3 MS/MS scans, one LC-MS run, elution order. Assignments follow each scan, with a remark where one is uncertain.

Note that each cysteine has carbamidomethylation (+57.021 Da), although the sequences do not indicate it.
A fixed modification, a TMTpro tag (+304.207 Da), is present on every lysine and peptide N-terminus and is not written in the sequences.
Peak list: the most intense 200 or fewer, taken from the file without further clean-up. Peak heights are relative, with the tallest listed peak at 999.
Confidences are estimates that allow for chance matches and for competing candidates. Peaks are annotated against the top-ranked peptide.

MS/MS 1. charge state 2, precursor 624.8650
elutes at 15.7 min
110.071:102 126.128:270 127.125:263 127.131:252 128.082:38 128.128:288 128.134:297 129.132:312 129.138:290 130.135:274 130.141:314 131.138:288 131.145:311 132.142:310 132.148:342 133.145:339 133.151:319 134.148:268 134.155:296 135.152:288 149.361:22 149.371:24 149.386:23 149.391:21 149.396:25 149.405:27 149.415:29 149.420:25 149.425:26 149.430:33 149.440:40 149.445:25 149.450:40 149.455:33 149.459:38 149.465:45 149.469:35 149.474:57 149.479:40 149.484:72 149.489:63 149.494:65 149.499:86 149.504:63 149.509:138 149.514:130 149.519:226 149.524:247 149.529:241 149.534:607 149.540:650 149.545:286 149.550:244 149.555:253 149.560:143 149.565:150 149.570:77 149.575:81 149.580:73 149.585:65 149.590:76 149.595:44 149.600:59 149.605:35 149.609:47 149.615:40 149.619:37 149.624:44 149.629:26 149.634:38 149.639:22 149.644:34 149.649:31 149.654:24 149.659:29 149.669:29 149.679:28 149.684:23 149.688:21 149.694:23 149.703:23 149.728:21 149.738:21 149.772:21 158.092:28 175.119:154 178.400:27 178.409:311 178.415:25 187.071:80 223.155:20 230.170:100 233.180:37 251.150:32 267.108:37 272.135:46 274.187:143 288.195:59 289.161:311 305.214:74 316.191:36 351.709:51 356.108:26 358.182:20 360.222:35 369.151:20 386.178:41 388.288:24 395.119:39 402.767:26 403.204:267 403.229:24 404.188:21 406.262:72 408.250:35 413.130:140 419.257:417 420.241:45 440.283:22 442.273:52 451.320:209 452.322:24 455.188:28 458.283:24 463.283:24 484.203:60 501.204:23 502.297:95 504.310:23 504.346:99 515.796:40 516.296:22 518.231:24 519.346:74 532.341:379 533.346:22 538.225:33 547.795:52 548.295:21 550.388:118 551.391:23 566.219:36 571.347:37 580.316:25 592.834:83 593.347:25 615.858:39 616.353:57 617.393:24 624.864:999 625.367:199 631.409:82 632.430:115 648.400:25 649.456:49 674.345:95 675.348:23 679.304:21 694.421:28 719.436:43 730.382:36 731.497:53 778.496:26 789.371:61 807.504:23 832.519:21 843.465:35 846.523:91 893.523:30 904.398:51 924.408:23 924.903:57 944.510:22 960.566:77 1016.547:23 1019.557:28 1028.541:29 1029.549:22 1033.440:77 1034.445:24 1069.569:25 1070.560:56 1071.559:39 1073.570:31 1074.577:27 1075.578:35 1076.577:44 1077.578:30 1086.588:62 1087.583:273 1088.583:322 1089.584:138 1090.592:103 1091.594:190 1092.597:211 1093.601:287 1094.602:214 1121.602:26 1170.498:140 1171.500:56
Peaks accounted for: 175.119 is y1 +R, 289.161 is y2 +N, 403.204 is y3 +N, 518.231 is y4 +N(+0.98), 730.382 is y6 +LV, 843.465 is y7 +L, 406.262 is b1 +T, 519.346 is b2 +L, 632.430 is b3 +L, 731.497 is b4 +V, 846.523 is b5 +N(+0.98), 960.566 is b6 +N, 158.092 is y1-NH3, 272.135 is y2-NH3, 386.178 is y3-NH3, 501.204 is y4-NH3, 615.858 is precursor-H2O^2, 616.353 is precursor-NH3^2, 624.864 is precursor^2, 305.214 is intact tag, 126.128 is reporter ion, 127.125 is reporter ion, 127.131 is reporter ion, 128.128 is reporter ion, 128.134 is reporter ion, 129.132 is reporter ion, 129.138 is reporter ion, 130.135 is reporter ion, 130.141 is reporter ion, 131.138 is reporter ion, 131.145 is reporter ion, 132.142 is reporter ion, 132.148 is reporter ion, 133.145 is reporter ion, 133.151 is reporter ion, 134.148 is reporter ion, 134.155 is reporter ion, 135.152 is reporter ion, 625.367 is precursor^2 M+1
Best candidate: TLLVN(+0.98)NNR
Probability: 90%

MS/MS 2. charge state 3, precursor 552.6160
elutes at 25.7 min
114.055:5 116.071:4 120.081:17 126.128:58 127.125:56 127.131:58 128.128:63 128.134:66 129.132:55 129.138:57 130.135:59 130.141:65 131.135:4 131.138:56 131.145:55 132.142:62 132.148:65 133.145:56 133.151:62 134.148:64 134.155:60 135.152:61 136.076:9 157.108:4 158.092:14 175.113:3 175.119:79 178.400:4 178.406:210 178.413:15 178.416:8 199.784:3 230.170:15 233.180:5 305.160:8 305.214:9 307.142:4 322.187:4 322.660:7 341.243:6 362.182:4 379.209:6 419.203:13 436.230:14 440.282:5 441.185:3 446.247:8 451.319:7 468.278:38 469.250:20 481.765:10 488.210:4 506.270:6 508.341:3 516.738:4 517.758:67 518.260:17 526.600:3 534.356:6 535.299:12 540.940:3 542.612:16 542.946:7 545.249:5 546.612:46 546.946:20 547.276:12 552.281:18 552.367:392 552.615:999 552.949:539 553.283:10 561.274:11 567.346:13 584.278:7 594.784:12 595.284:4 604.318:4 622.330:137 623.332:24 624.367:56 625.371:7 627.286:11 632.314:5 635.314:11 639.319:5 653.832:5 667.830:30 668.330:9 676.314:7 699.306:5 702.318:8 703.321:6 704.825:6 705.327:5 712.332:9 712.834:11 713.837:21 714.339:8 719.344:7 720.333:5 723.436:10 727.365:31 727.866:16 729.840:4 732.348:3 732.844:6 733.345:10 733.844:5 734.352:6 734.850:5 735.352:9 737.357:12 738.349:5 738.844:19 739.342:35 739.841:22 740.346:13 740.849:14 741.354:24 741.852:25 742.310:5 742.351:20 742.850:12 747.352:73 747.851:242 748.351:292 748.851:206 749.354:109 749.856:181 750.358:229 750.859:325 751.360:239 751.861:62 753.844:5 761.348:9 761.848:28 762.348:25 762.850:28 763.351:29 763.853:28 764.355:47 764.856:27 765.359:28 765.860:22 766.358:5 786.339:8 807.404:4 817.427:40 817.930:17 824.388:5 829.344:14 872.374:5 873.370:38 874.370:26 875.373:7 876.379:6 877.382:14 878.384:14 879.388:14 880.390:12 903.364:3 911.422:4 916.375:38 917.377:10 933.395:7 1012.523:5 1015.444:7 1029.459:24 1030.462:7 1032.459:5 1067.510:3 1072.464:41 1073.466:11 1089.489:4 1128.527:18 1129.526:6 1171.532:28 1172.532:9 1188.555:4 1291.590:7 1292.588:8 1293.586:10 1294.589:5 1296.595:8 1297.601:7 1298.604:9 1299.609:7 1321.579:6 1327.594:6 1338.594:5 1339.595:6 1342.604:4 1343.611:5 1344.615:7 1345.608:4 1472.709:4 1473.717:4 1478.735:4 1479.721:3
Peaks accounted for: none made
Best candidate: unassigned

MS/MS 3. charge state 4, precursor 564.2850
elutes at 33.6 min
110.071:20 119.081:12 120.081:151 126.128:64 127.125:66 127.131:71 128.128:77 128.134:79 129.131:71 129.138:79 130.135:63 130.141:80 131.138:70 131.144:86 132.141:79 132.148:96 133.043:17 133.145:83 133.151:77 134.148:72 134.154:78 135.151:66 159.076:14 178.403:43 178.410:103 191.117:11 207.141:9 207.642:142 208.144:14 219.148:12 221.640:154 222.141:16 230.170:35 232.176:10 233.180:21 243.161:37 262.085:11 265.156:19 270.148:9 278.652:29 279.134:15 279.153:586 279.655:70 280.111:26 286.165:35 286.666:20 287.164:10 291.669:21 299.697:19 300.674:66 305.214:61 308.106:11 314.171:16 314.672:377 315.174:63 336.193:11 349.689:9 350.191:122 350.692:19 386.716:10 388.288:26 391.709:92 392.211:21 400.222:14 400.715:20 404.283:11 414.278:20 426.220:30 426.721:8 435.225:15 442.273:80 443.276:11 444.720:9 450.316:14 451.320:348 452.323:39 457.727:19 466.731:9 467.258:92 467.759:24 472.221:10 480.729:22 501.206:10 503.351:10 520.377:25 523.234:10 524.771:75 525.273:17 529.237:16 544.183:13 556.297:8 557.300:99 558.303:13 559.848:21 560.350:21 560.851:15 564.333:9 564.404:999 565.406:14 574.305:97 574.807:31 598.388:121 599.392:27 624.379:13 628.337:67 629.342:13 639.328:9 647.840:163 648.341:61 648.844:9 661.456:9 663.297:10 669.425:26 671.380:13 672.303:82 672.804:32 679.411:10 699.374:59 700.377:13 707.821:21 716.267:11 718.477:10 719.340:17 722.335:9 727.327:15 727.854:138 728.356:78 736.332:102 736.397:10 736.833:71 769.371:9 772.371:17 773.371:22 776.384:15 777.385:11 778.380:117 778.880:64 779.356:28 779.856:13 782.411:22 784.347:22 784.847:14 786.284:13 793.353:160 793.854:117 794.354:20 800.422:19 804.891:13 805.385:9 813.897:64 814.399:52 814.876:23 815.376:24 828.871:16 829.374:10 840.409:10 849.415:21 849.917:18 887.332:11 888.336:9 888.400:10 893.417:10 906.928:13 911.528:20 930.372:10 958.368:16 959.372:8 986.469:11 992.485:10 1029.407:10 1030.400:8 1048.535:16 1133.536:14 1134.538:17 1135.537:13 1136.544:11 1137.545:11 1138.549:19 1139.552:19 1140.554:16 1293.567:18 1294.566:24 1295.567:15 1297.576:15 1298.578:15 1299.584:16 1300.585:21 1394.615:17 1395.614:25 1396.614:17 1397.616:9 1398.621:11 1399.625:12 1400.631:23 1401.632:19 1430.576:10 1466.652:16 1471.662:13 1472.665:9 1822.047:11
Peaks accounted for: 451.320 is y1 +K, 598.388 is y2 +F, 299.697 is y2^2, 669.425 is y3 +A, 911.528 is y6 +AGN, 1048.535 is y7 +D(+21.98), 524.771 is y7^2, 574.305 is y8^2 +V, 647.840 is y9^2 +F, 727.854 is y10^2 +C, 778.380 is y11^2 +T, 813.897 is y12^2 +A, 849.415 is y13^2 +A, 906.928 is y14^2 +D, 442.273 is b1 +H, 221.640 is b1^2, 557.300 is b2 +D, 279.153 is b2^2, 628.337 is b3 +A, 314.672 is b3^2, 699.374 is b4 +A, 350.191 is b4^2, 800.422 is b5 +T, 400.715 is b5^2, 480.729 is b6^2 +C, 672.303 is b9^2 +FVD(+21.98), 707.821 is b10^2 +A, 1471.662 is b11 +G, 736.332 is b11^2, 793.353 is b12^2 +N, 828.871 is b13^2 +A, 639.328 is y9-NH3^2, 719.340 is y10-NH3^2, 769.371 is y11-H2O^2, 804.891 is y12-H2O^2, 840.409 is y13-H2O^2, 270.148 is b2-H2O^2, 782.411 is b5-H2O, 391.709 is b5-H2O^2, 663.297 is b9-H2O^2, 727.327 is b11-H2O^2, 784.347 is b12-H2O^2, 414.278 is a1, 671.380 is a4, 262.085 is int. TC, 280.111 is int. CF-CO, 308.106 is int. CF, 544.183 is int. CFVD(+21.98), 110.071 is immonium H, 120.081 is immonium F, 133.043 is immonium C(cam), 305.214 is intact tag, 126.128 is reporter ion, 127.125 is reporter ion, 127.131 is reporter ion, 128.128 is reporter ion, 128.134 is reporter ion, 129.131 is reporter ion, 129.138 is reporter ion, 130.135 is reporter ion, 130.141 is reporter ion, 131.138 is reporter ion, 131.144 is reporter ion, 132.141 is reporter ion, 132.148 is reporter ion, 133.145 is reporter ion, 133.151 is reporter ion, 134.148 is reporter ion, 134.154 is reporter ion, 135.151 is reporter ion, 222.141 is b1^2 M+1, 279.655 is b2^2 M+1, 315.174 is b3^2 M+1, 350.692 is b4^2 M+1, 392.211 is b5-H2O^2 M+1, 443.276 is b1 M+1, 452.323 is y1 M+1, 525.273 is y7^2 M+1, 558.303 is b2 M+1, 574.807 is y8^2 M+1, 599.392 is y2 M+1, 629.342 is b3 M+1, 648.341 is y9^2 M+1, 648.844 is y9^2 M+2, 672.804 is b9^2 M+1, 700.377 is b4 M+1, 728.356 is y10^2 M+1, 736.833 is b11^2 M+1, 778.880 is y11^2 M+1, 784.847 is b12-H2O^2 M+1, 793.854 is b12^2 M+1, 794.354 is b12^2 M+2, 814.399 is y12^2 M+1, 829.374 is b13^2 M+1, 849.917 is y13^2 M+1, 1472.665 is b11 M+1
Best candidate: HDAATCFVDAGNAFK with a sodium ion in place of a proton (+21.982 Da) (unlocalised)
Probability: 90%

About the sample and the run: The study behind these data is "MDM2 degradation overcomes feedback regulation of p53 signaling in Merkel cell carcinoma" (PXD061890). The sample derives from Homo sapiens. Proteolytic enzyme: trypsin. How were the spectra acquired? On Orbitrap Fusion Lumos, using HCD.